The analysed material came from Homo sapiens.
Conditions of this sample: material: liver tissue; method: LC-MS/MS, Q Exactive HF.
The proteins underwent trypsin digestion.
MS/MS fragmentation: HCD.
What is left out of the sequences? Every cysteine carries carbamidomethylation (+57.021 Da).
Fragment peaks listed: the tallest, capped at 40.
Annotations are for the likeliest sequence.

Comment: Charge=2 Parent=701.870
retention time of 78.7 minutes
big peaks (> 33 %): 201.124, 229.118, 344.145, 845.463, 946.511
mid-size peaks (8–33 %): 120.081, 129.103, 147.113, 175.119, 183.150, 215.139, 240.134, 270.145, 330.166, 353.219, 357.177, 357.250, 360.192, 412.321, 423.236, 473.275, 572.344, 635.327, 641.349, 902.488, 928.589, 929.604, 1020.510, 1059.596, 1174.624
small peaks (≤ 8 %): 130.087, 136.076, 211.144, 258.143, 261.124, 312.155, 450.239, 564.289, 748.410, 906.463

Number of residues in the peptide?
13 residues.

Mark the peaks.
175.119 y1 +R, 564.289 y5, 635.327 y6 +A, 748.410 y7 +I, 845.463 y8 +P, 423.236 y8^2, 946.511 y9 +T, 1059.596 y10 +I, 1174.624 y11 +D, 229.118 b2 +DI, 344.145 b3 +D, 201.124 a2, 183.150 internal PI-28, 211.144 internal PI, 215.139 internal IT, 312.155 internal DIT-18, 330.166 internal DIT, 120.081 immonium F

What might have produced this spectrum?
DIDITPIANAFGR - very high

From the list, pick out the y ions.
y1, y5, y6, y7, y8, y9, y10 and y11.